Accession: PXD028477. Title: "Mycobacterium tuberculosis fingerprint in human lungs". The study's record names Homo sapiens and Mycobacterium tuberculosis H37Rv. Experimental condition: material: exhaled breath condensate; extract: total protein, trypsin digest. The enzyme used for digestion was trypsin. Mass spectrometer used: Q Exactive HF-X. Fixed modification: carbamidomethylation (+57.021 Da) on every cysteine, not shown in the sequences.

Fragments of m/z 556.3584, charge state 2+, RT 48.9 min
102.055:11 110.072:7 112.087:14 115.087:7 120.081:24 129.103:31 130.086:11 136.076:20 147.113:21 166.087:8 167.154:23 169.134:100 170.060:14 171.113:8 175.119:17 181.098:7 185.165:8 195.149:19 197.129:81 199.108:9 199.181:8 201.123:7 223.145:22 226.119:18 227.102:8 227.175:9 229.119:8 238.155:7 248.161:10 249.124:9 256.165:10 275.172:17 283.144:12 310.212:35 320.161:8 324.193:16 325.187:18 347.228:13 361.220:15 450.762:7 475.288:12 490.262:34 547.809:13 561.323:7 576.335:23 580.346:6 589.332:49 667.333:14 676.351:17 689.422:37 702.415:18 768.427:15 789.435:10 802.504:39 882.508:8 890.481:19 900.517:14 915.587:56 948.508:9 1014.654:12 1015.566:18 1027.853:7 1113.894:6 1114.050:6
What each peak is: y(1) = 147.113 | y(3) = 275.172 | y(5) = 475.288 | y(6) = 576.335 | y(7) = 689.422 | y(8) = 802.504 | y(9) = 915.587 | y(10) = 1014.654 | b(2) = 197.129 | b(3) = 310.212 | y(1)-18 = 129.103 | y(1)-17 = 130.086 | y(2)-17 = 201.123 | a(2) = 169.134
Possible identities:
  PVILLTTVGAK (prob. 99%)
Modified residues: none | Monoisotopic mass: 1110.7012 Da | Precursor mass error: +0.9 ppm | Cleavages seen: 8 of 10 | Protein's organism: Mycobacterium tuberculosis | Observed mass: 1110.702 Da | Residues the ladder does not order: T7-V8, G9-A10